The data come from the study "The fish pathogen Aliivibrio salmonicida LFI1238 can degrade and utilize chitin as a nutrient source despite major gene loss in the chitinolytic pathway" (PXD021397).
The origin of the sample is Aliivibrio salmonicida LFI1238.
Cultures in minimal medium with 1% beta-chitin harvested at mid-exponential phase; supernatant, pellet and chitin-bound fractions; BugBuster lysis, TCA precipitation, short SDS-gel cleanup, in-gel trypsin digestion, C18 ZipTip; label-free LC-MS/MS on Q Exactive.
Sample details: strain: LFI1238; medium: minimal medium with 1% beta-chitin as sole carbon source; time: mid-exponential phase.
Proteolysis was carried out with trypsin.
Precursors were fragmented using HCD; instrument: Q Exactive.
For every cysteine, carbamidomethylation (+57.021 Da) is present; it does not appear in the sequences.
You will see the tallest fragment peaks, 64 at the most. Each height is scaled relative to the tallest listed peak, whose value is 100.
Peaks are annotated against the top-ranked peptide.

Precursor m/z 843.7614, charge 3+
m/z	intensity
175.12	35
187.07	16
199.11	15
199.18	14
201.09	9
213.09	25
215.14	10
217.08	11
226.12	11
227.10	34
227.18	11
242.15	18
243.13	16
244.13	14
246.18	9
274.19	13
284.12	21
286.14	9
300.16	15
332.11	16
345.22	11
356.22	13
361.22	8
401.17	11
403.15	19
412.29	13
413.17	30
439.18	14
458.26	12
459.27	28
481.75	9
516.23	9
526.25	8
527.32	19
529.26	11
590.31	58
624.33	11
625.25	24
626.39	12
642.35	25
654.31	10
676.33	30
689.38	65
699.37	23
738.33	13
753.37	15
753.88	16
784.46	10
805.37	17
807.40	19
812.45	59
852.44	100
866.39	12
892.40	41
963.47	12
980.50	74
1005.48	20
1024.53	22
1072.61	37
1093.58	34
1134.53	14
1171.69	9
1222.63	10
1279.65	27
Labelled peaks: y7 at 852.44; y8 at 980.50; y6 at 689.38; b8 at 812.45; y5 at 590.31; y1 at 175.12; y9 at 1093.58; PE internal at 227.10; PEGE internal at 413.17; y4 at 459.27; y11 at 1279.65; PD internal at 213.09; b6 at 642.35; PDPEGE internal at 625.25; b7 at 699.37; b10 at 1024.53; PEG internal at 284.12; LQ internal at 242.15; b2 at 187.07; y13++ isotope at 753.88; EL internal at 243.13; y13++ at 753.37; PE-CO internal at 199.11; GEL internal at 300.16; DK internal at 244.13; PDPE internal at 439.18; y2 at 274.19; KIGI internal at 412.29; y8-NH3 at 963.47; b6-H2O at 624.33; b5 at 529.26; b4 at 401.17; y3 at 345.22; a8 at 784.46; EL-CO internal at 215.14; y10 at 1222.63; PEGELQ internal at 654.31; b3 at 286.14; PEGEL internal at 526.25
Top hit: ADVDKIGIPDPEGELQYVMNAVR 0.99
Formula: C110H177N29O37S
Calculated monoisotopic mass: 2528.2581 Da
Precursor error: +1.7 ppm
Bonds covered: 19 of 22
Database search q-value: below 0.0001
Source protein: Uroporphyrinogen decarboxylase (hemE, B6ENB7)
Residues: 107-129
Order taken from the database: A1-D2, P9-D10, P11-E12
Probable second peptide in the scan: LIELVEESGIAELEISEGEESVR (3+), giving b2 at 227.18; b3 at 356.22; y3 at 361.22; y6 at 676.33; y7 at 805.37; y8 at 892.40; y9 at 1005.48; y10 at 1134.53